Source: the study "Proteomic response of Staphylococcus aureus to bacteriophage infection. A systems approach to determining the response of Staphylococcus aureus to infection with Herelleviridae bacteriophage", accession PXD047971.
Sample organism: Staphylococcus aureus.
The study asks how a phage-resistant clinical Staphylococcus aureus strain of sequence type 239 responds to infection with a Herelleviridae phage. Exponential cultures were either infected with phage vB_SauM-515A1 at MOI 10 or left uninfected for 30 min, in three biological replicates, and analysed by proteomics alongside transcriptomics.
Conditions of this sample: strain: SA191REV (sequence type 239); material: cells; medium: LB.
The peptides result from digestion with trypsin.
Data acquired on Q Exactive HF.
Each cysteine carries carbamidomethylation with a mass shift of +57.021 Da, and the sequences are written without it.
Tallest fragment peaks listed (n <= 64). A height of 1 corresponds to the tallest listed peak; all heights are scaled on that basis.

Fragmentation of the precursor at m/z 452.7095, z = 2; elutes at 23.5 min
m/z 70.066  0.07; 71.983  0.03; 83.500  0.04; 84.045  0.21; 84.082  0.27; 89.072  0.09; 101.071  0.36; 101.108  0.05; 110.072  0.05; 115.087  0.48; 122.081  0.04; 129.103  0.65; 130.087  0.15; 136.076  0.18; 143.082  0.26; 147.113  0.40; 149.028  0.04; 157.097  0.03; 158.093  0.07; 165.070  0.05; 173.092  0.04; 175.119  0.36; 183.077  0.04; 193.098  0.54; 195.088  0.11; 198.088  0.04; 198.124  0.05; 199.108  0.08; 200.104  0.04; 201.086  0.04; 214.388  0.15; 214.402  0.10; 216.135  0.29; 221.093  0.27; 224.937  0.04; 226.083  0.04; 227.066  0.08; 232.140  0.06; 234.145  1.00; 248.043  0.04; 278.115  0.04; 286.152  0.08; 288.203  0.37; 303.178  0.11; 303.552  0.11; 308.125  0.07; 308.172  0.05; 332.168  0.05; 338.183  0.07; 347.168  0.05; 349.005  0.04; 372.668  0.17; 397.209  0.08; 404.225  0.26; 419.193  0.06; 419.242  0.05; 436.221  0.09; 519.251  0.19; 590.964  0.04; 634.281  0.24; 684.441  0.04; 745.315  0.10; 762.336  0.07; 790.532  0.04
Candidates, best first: {"AAQDDTQR": "99%"}
Elemental formula: C34H57N13O16 | Monoisotopic mass: 903.4046 Da | Bond coverage: 6 of 7 | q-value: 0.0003 | Neutral mass: 903.404 Da | Stretches of unproven order: none
Fragment matches:
175.119: y1
303.178: y2
404.225: y3
519.251: y4
634.281: y5
762.336: y6
143.082: b2
158.093: y1-NH3
286.152: y2-NH3
745.315: y6-NH3
372.668: y6-H2O²⁺
115.087: a2
84.045: immonium Q-NH3
101.071: immonium Q